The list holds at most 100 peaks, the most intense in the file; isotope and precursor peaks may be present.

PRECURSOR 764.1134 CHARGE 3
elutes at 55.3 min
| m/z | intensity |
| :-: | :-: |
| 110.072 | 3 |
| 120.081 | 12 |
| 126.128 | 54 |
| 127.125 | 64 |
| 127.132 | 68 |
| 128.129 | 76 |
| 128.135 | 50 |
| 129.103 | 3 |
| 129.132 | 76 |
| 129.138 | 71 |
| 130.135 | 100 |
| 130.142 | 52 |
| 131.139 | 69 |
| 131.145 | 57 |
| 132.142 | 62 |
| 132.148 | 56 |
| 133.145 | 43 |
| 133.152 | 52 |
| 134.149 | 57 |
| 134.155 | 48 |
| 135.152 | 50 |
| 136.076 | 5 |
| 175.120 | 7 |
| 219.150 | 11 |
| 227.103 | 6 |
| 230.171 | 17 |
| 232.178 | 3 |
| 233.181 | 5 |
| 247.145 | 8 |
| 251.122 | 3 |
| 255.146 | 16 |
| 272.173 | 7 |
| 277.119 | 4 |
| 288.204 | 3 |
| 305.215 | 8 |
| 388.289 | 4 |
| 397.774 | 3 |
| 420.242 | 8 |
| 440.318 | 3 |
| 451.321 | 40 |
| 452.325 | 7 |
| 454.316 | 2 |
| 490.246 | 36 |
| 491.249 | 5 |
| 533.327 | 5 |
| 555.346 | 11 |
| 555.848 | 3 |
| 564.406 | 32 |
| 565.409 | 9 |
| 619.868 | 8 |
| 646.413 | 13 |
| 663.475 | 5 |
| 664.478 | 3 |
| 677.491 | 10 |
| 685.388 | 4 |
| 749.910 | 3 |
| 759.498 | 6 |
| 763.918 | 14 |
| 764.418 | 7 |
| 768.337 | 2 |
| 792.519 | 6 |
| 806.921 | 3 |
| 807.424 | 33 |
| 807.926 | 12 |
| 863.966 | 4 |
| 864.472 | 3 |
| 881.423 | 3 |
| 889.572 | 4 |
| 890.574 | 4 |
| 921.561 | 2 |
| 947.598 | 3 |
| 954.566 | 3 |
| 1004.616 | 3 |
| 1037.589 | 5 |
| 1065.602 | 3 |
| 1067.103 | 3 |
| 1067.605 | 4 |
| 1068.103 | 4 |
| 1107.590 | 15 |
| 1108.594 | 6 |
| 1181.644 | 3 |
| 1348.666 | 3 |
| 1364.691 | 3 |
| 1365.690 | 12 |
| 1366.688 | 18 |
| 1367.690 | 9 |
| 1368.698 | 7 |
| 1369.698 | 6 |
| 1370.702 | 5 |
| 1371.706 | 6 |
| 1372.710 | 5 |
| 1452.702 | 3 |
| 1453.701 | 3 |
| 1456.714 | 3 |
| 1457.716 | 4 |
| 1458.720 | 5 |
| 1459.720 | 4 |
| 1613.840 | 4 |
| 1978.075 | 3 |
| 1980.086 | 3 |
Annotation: {"451.32": "y1 +K(tmtpro)", "564.41": "y2 +I", "677.49": "y3 +I", "792.52": "y4 +D", "921.56": "y5 +E", "1181.64": "y7 +EM", "397.77": "b2^2 +(tmtpro)-GK(tmtpro)", "454.32": "b3^2 +I", "555.35": "b5^2 +SD", "619.87": "b6^2 +E", "685.39": "b7^2 +M", "749.91": "b8^2 +E", "1613.84": "b9 +D", "807.42": "b9^2", "863.97": "b10^2 +I", "1365.69": "y9-H2O", "1366.69": "y9-NH3", "305.22": "cleaved tag", "126.13": "tag reporter", "127.13": "tag reporter", "127.13": "tag reporter", "128.13": "tag reporter", "128.14": "tag reporter", "129.13": "tag reporter", "129.14": "tag reporter", "130.14": "tag reporter", "130.14": "tag reporter", "131.14": "tag reporter", "131.15": "tag reporter", "132.14": "tag reporter", "132.15": "tag reporter", "133.15": "tag reporter", "133.15": "tag reporter", "134.15": "tag reporter", "134.16": "tag reporter", "135.15": "tag reporter", "452.33": "y1 13C", "555.85": "b5^2 13C", "565.41": "y2 13C", "807.93": "b9^2 13C", "864.47": "b10^2 13C", "1367.69": "y9-NH3 13C", "1368.70": "y9-NH3 13C2", "1369.70": "y9-NH3 13C3"}
Ranked matches:
1. (tmtpro)-GK(tmtpro)ISDEMEDIIK(tmtpro) - 0.99
Mods: a TMTpro tag on the N-terminus, a TMTpro tag on K2 and a TMTpro tag on K12
Chemical formula: C82[13C]21H175N17[15N]6O31S
Monoisotopic mass: 2289.3072 Da
Precursor error: +4.9 ppm
Matched intensity: 80%
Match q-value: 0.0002
Species: Mus musculus
Measured neutral mass: 2289.318 Da
Stretches of unproven order: G1-K2, S4-D5
Probably mixed in: (tmtpro)-DLLIYDSMPR (2+), giving y1 175.12, y2 272.17, y4 490.25, b2 533.33, b3 646.41, b4 759.50, y6 768.34, y7 881.42, b6 1037.59, y9 1107.59

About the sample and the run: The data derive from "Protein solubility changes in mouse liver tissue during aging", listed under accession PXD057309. Biological source: Mus musculus. Liver fractions run on short gels, in-gel trypsin digestion, TMT 18-plex labelling, pooled, basic pH reverse-phase offline fractionation, nano C18 acidic LC-MS/MS (90 min) in data-dependent HCD mode. Experimental condition: run type: fraction series; material: liver; fraction: 40. Cleaved with trypsin. Acquisition: HCD on Orbitrap Exploris 480.